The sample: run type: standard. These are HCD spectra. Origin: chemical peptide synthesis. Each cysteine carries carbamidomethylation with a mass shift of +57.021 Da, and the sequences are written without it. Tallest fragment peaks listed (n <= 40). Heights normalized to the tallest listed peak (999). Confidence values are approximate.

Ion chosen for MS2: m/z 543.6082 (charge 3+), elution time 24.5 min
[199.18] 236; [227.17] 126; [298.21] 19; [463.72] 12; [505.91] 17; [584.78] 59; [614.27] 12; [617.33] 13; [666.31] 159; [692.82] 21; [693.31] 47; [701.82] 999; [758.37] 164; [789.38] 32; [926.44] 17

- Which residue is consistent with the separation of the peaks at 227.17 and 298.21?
  The observed gap, 71.04, agrees with the residue mass of alanine (A), 71.04.

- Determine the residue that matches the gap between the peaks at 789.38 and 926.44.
  Observed 137.06, residue mass 137.06, matched to histidine (H).

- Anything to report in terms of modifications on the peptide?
  None.

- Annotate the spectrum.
    617.33 y6
  789.38 y8
  926.44 y9
  463.72 y9^2+
  584.78 y11^2+
  666.31 y12^2+
  701.82 y13^2+
  758.37 y14^2+
  505.91 y14^3+
  227.17 b2
  298.21 b3
  692.82 y13-H2O^2+
  693.31 y13-NH3^2+
  199.18 a2

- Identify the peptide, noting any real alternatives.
  LLAYNQHGDGNATVR
Probability correct: 99%